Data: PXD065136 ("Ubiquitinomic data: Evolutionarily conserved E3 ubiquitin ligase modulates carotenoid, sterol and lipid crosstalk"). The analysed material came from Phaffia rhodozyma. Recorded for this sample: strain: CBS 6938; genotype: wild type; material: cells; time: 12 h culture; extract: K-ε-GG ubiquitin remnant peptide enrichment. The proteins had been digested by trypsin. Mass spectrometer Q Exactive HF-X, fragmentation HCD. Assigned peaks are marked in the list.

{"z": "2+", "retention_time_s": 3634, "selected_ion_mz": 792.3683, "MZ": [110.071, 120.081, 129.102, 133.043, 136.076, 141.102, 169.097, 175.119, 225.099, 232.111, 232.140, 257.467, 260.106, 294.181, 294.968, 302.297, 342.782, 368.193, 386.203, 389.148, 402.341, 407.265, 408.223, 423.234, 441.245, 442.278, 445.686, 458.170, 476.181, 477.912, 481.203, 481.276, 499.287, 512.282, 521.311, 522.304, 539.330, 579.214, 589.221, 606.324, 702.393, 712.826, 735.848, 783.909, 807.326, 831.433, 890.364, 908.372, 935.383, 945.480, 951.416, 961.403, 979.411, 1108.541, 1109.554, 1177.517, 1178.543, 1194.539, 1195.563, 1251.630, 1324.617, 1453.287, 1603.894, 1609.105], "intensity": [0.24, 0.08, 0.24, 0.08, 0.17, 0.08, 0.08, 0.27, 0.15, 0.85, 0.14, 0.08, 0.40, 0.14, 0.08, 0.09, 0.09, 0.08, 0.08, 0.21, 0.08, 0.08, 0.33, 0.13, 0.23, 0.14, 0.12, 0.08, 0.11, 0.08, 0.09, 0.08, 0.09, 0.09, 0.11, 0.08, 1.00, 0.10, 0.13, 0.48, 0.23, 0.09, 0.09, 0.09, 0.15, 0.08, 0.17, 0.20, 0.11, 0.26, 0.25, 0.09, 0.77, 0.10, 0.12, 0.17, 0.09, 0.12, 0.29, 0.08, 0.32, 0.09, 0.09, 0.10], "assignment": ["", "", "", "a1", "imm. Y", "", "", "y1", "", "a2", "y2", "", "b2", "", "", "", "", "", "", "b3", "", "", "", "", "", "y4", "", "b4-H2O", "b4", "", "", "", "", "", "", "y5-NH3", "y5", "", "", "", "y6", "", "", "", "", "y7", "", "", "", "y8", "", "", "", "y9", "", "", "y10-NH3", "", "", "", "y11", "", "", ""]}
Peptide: C[+57.0215]VESYNEYPPLGR, 90%
Modified residues: carbamidomethylation on C1; Formula: C69H102N18O23S; Calculated monoisotopic mass: 1582.7086 Da; Precursor mass error: +8.5 ppm; Explained intensity: 41%; Bond coverage: 10 of 12; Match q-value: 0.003; Observed mass: 1582.722 Da; Peptide ends: one end was not made by the enzyme